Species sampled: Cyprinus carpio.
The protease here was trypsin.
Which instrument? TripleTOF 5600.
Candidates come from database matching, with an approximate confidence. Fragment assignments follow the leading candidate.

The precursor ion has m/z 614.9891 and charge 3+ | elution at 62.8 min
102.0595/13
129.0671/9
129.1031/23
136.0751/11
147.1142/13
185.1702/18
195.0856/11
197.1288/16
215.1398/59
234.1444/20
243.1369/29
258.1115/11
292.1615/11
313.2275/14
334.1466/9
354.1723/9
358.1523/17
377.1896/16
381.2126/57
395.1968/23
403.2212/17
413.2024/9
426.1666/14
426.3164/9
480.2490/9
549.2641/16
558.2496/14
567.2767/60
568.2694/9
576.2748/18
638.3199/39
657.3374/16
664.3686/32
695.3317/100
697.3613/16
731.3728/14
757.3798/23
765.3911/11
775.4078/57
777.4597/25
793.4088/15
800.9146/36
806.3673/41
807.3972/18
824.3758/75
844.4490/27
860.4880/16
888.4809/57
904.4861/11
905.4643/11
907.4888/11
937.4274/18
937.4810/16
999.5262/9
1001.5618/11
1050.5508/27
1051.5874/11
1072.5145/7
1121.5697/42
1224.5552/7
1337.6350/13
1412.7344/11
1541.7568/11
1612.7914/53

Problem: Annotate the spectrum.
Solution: 147.1142 = y1 +K | 234.1444 = y2 +S | 381.2126 = y3 +F | 567.2767 = y5 +GE | 638.3199 = y6 +A | 695.3317 = y7 +G | 824.3758 = y8 +E | 937.4810 = y9 +L | 1050.5508 = y10 +L | 1121.5697 = y11 +A | 1412.7344 = y13 +YK | 800.9146 = y15++ +ST | 243.1369 = b2 +EI | 793.4088 = b7 | 129.1031 = y1-H2O | 549.2641 = y5-H2O | 806.3673 = y8-H2O | 413.2024 = b4-H2O | 576.2748 = b5-H2O | 775.4078 = b7-H2O | 888.4809 = b8-H2O | 1001.5618 = b9-H2O | 215.1398 = a2 | 129.0671 = internal GA | 136.0751 = Y immonium

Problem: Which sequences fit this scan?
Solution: EISTYKALLEGAGEFSK
Chance of being right: 0.99

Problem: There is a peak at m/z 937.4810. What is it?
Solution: Ion: y9. m/z: 937.4810. Corresponds to the last 9 residues (LEGAGEFSK), charge 1+.